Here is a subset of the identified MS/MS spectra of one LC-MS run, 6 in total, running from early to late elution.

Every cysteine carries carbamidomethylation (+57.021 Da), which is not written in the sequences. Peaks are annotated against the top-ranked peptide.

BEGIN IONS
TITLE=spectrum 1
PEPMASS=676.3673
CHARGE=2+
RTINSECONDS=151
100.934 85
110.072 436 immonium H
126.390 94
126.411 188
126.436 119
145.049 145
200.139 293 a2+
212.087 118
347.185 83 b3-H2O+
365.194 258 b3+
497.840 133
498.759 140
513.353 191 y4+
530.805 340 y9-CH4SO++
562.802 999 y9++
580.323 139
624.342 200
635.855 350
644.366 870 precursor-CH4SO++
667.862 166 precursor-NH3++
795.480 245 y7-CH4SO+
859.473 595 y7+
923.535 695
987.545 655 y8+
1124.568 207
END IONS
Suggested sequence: NLHQQM[+15.9949]APLRK
Assignment confidence: very likely
Could also be: none found
Explained intensity: 66%
Organism: Sordaria macrospora

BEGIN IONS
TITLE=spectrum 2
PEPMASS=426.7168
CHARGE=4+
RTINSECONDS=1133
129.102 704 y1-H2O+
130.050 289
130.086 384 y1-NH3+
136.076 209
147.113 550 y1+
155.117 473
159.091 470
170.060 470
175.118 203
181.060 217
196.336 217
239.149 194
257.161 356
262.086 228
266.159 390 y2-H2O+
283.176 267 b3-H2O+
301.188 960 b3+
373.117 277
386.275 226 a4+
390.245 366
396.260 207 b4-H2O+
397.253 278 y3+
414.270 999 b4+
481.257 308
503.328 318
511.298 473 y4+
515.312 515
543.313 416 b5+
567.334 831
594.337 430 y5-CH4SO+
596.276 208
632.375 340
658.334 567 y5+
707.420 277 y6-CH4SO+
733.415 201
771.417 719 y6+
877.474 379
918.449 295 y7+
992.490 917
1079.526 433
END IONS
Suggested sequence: KTALEENM[+15.9949]LM[+15.9949]NLHK
Assignment confidence: near certain
Could also be: none found
Explained intensity: 49%
Organism: Sordaria macrospora

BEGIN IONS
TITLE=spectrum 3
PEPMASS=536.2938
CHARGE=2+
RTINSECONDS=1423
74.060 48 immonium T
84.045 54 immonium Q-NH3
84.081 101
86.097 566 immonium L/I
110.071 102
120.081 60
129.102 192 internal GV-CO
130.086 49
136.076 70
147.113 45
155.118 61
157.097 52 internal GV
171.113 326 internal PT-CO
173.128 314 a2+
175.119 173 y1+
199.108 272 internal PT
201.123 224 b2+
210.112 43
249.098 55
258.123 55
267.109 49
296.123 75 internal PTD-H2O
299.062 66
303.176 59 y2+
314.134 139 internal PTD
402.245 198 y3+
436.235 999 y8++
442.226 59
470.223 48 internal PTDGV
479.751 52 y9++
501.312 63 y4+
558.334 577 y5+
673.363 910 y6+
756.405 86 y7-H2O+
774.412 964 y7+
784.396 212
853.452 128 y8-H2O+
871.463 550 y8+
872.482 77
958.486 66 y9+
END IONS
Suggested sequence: LSPTDGVVQR
Assignment confidence: near certain
Could also be: none found
Explained intensity: 87%
Organism: Sordaria macrospora

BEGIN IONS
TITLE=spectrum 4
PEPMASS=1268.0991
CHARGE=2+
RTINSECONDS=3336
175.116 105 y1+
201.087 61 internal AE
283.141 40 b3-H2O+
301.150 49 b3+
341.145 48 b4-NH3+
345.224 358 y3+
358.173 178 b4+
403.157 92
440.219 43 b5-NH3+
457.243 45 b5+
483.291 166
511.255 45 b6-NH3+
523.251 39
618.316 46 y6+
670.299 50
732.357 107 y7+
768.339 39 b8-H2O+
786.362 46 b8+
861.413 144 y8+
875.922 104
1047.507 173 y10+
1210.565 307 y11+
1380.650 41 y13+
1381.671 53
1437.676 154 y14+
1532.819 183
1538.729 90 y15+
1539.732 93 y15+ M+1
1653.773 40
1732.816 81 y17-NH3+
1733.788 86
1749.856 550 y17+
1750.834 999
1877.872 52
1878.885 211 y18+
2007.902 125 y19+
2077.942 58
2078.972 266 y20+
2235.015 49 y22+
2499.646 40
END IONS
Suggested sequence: NSVGVAEEPNTGGIYSVENSADGIR
Assignment confidence: near certain
Could also be: none found
Explained intensity: 64%
Organism: Sordaria macrospora

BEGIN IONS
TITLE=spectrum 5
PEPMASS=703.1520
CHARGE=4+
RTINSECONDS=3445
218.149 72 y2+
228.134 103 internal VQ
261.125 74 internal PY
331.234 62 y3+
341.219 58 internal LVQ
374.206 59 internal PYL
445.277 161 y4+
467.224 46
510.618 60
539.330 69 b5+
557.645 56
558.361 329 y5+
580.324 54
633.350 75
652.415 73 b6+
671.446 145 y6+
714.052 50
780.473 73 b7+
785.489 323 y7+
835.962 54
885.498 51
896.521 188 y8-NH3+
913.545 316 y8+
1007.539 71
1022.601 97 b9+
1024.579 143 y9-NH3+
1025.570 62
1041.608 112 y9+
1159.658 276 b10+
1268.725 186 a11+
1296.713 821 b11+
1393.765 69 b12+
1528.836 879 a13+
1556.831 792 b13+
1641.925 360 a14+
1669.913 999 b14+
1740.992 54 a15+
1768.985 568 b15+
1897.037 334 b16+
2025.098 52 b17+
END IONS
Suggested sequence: IRPATLQIEHHPYLVQQNLLNLAK
Assignment confidence: near certain
Could also be: none found
Explained intensity: 93%
Organism: Sordaria macrospora

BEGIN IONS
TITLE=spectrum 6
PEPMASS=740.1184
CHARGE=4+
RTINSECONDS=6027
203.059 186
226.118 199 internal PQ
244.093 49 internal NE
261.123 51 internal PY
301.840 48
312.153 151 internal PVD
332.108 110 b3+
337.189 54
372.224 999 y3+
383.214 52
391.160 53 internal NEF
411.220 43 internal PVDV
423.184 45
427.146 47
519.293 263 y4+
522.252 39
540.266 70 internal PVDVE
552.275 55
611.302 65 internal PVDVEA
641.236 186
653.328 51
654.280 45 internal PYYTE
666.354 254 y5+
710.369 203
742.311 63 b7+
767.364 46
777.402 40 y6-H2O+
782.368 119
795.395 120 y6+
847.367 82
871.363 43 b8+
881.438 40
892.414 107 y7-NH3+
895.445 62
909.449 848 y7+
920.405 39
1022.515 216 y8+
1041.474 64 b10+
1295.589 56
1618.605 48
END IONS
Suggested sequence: SDEPVDVEAVKPYYTELINEFFPQK
Assignment confidence: very likely
Could also be: none found
Explained intensity: 73%
Organism: Sordaria macrospora

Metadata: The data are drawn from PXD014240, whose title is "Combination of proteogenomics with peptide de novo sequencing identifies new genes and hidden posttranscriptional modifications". Source organism: Sordaria macrospora. Experimental condition: strain: R19027 (wild type); genotype: wild type; genome: PRJNA391581; material: mycelium; time: 7 days; medium: BMM liquid medium; method: trypsin digestion, pH 8. The digesting enzyme was trypsin.